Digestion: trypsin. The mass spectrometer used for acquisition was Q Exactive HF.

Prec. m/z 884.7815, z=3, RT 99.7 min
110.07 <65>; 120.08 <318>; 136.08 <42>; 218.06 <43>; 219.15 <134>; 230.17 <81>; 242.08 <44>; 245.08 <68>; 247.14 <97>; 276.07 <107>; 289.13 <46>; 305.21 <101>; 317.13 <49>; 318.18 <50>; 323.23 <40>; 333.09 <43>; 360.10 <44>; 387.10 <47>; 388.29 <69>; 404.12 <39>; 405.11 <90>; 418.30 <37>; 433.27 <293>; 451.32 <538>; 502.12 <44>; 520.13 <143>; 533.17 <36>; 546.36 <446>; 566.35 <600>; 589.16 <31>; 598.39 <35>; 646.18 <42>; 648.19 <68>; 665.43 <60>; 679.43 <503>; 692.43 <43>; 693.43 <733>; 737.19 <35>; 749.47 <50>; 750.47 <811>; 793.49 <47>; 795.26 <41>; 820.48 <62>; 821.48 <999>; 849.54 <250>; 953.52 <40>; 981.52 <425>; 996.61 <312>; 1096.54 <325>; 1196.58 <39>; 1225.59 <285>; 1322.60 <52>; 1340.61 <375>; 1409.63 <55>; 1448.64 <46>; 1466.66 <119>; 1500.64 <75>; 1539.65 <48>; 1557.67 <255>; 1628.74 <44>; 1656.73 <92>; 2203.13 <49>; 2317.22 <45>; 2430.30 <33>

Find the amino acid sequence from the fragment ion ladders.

The precursor appears at m/z 884.7815 with charge 3+; its neutral mass is 2651.323 Da.

y ladder, read from the C-terminal end, beginning with water plus a proton (19.018):
y1 451.32: +432.30 = K(+304.21)
y2 566.35: +115.03 = D
y3 679.43: +113.08 = L/I
y4 750.47: +71.04 = A
y5 849.54: +99.07 = V
y6 996.61: +147.07 = F
How far from the last y ion to MH+? 1655.72 = a stretch of undetermined residues

b series (read from the N-terminus; start 1.007, a proton):
b1 433.27: +432.26 = Q with the terminal +304.21
b2 546.36: +113.09 = L/I
b3 693.43: +147.07 = F
b4 821.48: +128.05 = Q
b5 981.52: +160.04 = C(+57.02)
b6 1096.54: +115.02 = D
b7 1225.59: +129.05 = E
b8 1340.61: +115.02 = D
b9 1500.64: +160.03 = C(+57.02)
b10 1557.67: +57.03 = G
b11 1656.73: +99.06 = V

With a calculated mass of 2651.322 Da, [TMTpro]-QLFQC[Carbamidomethyl]DEDC[Carbamidomethyl]GVFVALDK[TMTpro] is the matched peptide. These steps cannot tell L from I.

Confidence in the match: 0.99
Labelled peaks: 120.08 Imm-F | 218.06 int(C[Carbamidomethyl]G) | 219.15 int(VF-CO) | 245.08 int(DE) | 247.14 int(VF) | 276.07 int(C[Carbamidomethyl]D) | 305.21 whole tag | 317.13 int(C[Carbamidomethyl]GV) | 318.18 int(FVA) | 333.09 int(DC[Carbamidomethyl]G) | 360.10 int(DED) | 387.10 int(C[Carbamidomethyl]DE-H2O) | 404.12 int(QC[Carbamidomethyl]D) | 405.11 int(C[Carbamidomethyl]DE) | 433.27 b1 | 451.32 y1 | 520.13 int(C[Carbamidomethyl]DED) | 533.17 int(QC[Carbamidomethyl]DE) | 546.36 b2 | 566.35 y2 | 665.43 a3 | 679.43 y3 | 693.43 b3 | 750.47 y4 | 793.49 a4 | 821.48 b4 | 849.54 y5 | 953.52 a5 | 981.52 b5 | 996.61 y6 | 1096.54 b6 | 1225.59 b7 | 1322.60 b8-H2O | 1340.61 b8 | 1500.64 b9 | 1539.65 b10-H2O | 1557.67 b10 | 1628.74 a11 | 1656.73 b11